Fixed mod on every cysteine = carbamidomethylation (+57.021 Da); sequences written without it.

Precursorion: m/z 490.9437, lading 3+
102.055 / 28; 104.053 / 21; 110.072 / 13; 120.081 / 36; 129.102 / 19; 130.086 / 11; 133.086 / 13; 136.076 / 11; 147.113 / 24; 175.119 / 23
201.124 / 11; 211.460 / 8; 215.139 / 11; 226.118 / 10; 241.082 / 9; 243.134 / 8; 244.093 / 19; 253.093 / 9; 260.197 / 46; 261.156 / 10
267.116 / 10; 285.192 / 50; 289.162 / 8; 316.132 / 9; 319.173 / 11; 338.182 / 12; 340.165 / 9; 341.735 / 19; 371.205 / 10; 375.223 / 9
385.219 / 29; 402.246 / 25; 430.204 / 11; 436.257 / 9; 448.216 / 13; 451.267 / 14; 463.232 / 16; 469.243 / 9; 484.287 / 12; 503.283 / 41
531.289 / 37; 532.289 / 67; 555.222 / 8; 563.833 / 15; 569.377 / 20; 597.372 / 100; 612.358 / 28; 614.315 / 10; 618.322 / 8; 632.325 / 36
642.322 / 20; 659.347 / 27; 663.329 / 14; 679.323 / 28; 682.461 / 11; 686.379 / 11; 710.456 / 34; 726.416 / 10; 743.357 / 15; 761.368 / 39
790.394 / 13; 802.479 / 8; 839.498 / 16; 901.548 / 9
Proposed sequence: VN(+0.98)RLLIEEGADIK
How sure: confident
Modified residues: deamidation on N2; Molecular formula: C64H111N17O22; Mass error: +0.2 ppm; Cleavages seen: 10 of 12; Protein: Succinate--CoA ligase [ADP-forming] subunit beta (sucC, Q0KE75); Protein's organism: Cupriavidus necator
Interpreted peaks:
mz,ion
597.37,b5
260.20,y2
503.28,y5
761.37,y7
632.33,y6
710.46,b6
385.22,internal N(+0.98)RL
102.06,imm. E
147.11,y1
569.38,a5
129.10,y1-H2O
244.09,internal GAD
839.50,b7
743.36,y7-H2O
484.29,b4
130.09,y1-NH3
682.46,a6
686.38,y12++
614.32,y6-H2O
371.21,b3
375.22,y3

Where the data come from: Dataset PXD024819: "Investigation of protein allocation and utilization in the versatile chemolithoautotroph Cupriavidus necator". The biological material was derived from Cupriavidus necator H16. Experimental condition: strain: H16 (DSM 428); genome: GCA_000009285.2; material: whole cells; setting: chemostat steady state; medium: minimal medium, ammonium limitation (fructose carbon source); dilution rate: 0.25 per hour. Enzyme used for proteolysis: trypsin. The spectra come from Q Exactive HF, and fragmentation was by HCD.